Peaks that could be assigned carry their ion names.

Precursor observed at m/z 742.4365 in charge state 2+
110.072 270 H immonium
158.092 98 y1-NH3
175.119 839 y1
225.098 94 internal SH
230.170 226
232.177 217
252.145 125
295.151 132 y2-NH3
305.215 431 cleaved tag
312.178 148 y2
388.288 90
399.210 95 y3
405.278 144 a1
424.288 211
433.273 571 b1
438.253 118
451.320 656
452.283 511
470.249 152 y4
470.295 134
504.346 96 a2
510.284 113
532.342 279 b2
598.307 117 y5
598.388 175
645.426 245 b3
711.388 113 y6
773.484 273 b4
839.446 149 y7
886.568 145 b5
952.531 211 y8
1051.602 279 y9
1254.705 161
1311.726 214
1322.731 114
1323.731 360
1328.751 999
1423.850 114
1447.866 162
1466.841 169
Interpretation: [TMTpro]-QVLQLQASHR (prob. 99%)
Molecular formula: C58[13C]7H111N19[15N]2O18; Monoisotopic mass: 1482.8592 Da; Matched intensity: 50%; Bond coverage: 9 of 9; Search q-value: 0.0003; Protein's organism: Homo sapiens; Observed mass: 1482.858 Da

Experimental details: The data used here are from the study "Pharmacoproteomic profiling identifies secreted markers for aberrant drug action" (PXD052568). The origin of the sample is Homo sapiens. Digestion enzyme: trypsin.